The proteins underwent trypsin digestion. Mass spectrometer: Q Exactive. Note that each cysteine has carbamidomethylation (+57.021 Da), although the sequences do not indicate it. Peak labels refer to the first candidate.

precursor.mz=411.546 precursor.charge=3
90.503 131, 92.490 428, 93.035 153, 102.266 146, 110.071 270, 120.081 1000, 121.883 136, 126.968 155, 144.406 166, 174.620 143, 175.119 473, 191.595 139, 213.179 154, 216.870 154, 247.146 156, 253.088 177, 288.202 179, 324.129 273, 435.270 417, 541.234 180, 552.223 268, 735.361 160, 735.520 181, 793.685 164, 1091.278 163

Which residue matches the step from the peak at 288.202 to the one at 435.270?
Between the peaks lies a gap of 147.068, matching phenylalanine (F), for which the residue mass is 147.068.

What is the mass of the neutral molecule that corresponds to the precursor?
1231.616 Da, obtained as 3 × (m/z − 1.00728).

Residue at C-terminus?
R, arginine.

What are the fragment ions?
175.119  y1
288.202  y2
435.270  y3
324.129  b3
552.223  b5
110.071  immonium H
120.081  immonium F

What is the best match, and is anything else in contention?
DAHPMFVFLR
Confidence: 99%
Also possible: none found

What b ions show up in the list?
b3 and b5.

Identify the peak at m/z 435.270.
That's y3 at m/z 435.270, in other words the last 3 residues (FLR), charge 1+.

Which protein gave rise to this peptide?
Glutathione peroxidase 1-like (GPX1, A0ACD6B6X8), residues 108 to 117; number of other genes with the same peptide: 1.

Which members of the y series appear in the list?
y1, y2 and y3.